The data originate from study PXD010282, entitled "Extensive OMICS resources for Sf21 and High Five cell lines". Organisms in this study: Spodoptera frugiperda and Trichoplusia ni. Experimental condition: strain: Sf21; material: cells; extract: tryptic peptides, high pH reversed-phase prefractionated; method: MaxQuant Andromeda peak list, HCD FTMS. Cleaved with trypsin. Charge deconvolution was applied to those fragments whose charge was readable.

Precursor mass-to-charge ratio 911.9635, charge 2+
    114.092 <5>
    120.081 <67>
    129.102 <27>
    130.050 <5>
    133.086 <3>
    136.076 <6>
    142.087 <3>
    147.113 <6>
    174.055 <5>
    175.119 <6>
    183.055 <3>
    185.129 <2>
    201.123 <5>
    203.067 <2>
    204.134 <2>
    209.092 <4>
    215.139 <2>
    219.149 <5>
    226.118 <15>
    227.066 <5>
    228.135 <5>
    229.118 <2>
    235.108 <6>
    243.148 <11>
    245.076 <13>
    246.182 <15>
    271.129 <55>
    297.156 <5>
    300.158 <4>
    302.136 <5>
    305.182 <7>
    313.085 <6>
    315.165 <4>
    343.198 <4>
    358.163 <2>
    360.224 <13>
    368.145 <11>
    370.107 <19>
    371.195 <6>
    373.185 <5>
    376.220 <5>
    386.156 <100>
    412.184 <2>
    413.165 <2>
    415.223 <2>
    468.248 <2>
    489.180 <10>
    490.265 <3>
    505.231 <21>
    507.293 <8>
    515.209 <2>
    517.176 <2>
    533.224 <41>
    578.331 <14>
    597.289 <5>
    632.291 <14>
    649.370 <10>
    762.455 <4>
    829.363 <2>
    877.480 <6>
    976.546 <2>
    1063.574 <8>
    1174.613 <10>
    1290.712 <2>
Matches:
  [Formyl]-IEDFVQSVDIAAFNKV | probable
Modified residues: formylation on the N-terminus | Error: -1.3 ppm | Backbone bonds with an ion: 14 of 15 | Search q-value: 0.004 | Protein's organism: Spodoptera frugiperda | Precursor neutral mass: 1821.912 Da
Peak identities:
  114.092 a1
  120.081 imm F
  142.087 b1
  185.129 internal IA
  201.123 internal DI-CO
  227.066 internal ED-H2O
  228.135 internal VQ
  229.118 internal DI
  243.148 internal NK
  245.076 internal ED
  246.182 y2
  271.129 b2
  297.156 internal VQS-H2O
  300.158 internal DIA
  302.136 internal SVD
  315.165 internal VQS
  343.198 y3-NH3
  358.163 a3
  360.224 y3
  368.145 b3-H2O
  371.195 internal DIAA
  386.156 b3
  490.265 y4-NH3
  505.231 a4
  507.293 y4
  515.209 b4-H2O
  533.224 b4
  578.331 y5
  632.291 b5
  649.370 y6
  762.455 y7
  829.363 b7-H2O
  877.480 y8
  976.546 y9
  1063.574 y10
  1174.613 y11-NH3
  1290.712 y12